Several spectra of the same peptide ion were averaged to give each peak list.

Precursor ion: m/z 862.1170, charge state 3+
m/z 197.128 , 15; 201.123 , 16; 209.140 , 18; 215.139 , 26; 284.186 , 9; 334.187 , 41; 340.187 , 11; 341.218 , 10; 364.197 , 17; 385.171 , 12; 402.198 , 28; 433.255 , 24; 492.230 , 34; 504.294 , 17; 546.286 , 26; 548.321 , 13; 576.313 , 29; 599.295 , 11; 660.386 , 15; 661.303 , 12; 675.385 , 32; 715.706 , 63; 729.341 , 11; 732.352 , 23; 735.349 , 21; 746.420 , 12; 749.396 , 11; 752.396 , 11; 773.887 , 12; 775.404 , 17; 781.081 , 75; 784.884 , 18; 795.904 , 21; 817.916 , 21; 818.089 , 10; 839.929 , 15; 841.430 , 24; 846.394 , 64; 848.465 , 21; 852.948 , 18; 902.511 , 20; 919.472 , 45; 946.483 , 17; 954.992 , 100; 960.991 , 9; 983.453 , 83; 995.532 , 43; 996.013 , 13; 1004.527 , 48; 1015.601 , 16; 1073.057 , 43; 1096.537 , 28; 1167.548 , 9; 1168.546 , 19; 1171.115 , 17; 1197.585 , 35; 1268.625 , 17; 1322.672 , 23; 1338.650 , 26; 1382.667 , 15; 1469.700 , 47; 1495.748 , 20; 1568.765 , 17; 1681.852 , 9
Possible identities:
1) LEPVHVAGVLVSN(deam)ATLHNADEIER (prob. 99%)
Modifications: deamidation on N13; Elemental formula: C112H182N32O38; Theoretical neutral mass: 2583.3293 Da; Bonds covered: 13 of 23; From protein: DNA ligase (ligA, P15042); Protein positions: 343-366; Taxon: Escherichia coli; Order not fixed by the main ion series: L1-P3, V4-H5, G8-V9, V11-N13, A19-D20, E21-R24
Fragment assignments: 215.139 (a2) | 334.187 (PVH internal) | 340.187 (b3) | 341.218 (AGVL internal) | 433.255 (PVHV internal) | 492.230 (y8²⁺) | 504.294 (PVHVA internal) | 546.286 (y4) | 548.321 (a5) | 576.313 (b5) | 599.295 (y10²⁺) | 675.385 (b6) | 732.352 (y6) | 746.420 (b7) | 846.394 (y7) | 902.511 (b9) | 946.483 (y18-H2O²⁺) | 983.453 (y8) | 996.013 (y19-H2O²⁺) | 1015.601 (b10) | 1096.537 (y9) | 1197.585 (y10) | 1268.625 (y11)

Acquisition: Sample origin: Escherichia coli. Fragmentation method: HCD.